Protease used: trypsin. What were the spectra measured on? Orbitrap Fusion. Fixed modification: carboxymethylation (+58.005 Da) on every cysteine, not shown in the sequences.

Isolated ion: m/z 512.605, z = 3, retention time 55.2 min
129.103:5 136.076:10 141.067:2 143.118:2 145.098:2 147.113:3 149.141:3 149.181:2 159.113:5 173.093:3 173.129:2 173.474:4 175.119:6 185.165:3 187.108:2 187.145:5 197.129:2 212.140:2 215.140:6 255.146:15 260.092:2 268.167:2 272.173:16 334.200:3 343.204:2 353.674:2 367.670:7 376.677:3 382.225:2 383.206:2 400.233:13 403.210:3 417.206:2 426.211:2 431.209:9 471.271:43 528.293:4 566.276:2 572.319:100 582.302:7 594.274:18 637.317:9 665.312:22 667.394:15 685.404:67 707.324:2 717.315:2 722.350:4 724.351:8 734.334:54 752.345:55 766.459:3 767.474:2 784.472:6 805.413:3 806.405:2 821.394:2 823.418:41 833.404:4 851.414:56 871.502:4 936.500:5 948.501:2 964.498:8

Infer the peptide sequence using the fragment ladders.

Precursor at m/z 512.605 and 3+, hence neutral mass 1534.793 Da.

y series, C-terminal residue first, counted from water plus a proton (19.018):
y1 175.119: +156.101 = R
y2 272.173: +97.054 = P
y3 400.233: +128.060 = Q
y4 471.271: +71.038 = A
y5 572.319: +101.048 = T
y6 685.404: +113.085 = L/I
y7 784.472: +99.068 = V
y8 871.502: +87.030 = S
Difference between MH+ and the last y ion: 664.30 = a gap, not read here

In the b series, reading runs from the N-terminus and begins at a proton (1.007):
b? 431.209: +430.202 = a gap, not read here
b? 594.274: +163.065 = Y
b? 665.312: +71.038 = A
b? 752.345: +87.033 = S
b? 851.414: +99.069 = V
b? 964.498: +113.084 = L/I

What the steps support is [gap 430.202]YASVLTAQPR; they leave the rest open. I and L are not distinguished.

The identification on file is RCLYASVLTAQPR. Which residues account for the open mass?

430.202 = RC(+58.01)L (calculated 430.200)
The peptide's calculated mass is 1534.793 Da.

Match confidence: high, 99%
Identified fragments: y1 (175.119); y2 (272.173); y3 (400.233); y4 (471.271); y5 (572.319); y6 (685.404); y6²⁺ (343.204); y7 (784.472); y8 (871.502); b3 (431.209); b4 (594.274); b5 (665.312); b6 (752.345); b6²⁺ (376.677); b7 (851.414); b7²⁺ (426.211); b8 (964.498); y2-NH3 (255.146); y3-H2O (382.225); y3-NH3 (383.206); y6-H2O (667.394); y6-H2O²⁺ (334.200); y7-H2O (766.459); b6-H2O (734.334); b6-H2O²⁺ (367.670); b7-H2O (833.404); b7-H2O²⁺ (417.206); a3 (403.210); a4 (566.276); a5 (637.317); a6 (724.351); a7 (823.418); a8 (936.500); internal TA-CO (145.098); internal SV-CO (159.113); internal TA (173.093); internal SV (187.108); internal LT-CO (187.145); internal LT-H2O (197.129); internal LT (215.140); immonium Y (136.076)